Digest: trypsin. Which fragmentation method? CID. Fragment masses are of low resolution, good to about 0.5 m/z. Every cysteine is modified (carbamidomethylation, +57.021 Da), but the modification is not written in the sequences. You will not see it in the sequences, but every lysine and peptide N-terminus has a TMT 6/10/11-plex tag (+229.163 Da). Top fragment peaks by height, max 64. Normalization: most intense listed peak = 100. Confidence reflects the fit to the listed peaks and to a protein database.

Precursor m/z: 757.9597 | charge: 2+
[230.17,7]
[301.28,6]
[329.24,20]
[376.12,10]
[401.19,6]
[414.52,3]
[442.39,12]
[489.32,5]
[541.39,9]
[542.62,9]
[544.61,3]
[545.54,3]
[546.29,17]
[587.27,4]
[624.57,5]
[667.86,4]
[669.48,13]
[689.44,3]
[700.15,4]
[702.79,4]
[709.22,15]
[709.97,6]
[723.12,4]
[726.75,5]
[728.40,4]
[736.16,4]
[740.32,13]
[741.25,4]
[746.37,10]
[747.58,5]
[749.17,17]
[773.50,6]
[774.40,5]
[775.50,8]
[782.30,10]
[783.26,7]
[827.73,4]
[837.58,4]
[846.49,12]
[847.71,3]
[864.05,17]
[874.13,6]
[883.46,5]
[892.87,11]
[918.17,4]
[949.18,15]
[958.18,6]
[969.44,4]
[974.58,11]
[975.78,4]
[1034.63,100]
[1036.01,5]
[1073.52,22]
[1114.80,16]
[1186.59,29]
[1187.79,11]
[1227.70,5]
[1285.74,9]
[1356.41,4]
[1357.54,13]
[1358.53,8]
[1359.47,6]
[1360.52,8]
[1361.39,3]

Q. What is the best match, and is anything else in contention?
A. VIVQASTGELLR - 99%

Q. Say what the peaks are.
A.
1186.59 → y11
1073.52 → y10
329.24 → b1
749.17 → precursor-H2O++
669.48 → b4
442.39 → b2
846.49 → y8
974.58 → y9
541.39 → b3
775.50 → y7
401.19 → y3
301.28 → a1
1227.70 → b10
587.27 → y5

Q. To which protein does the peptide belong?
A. Cyclin-dependent kinase 5 activator 2 (CDK5R2, Q13319, Homo sapiens), residues 177 to 188 (not unique: other genes encoding it, 1).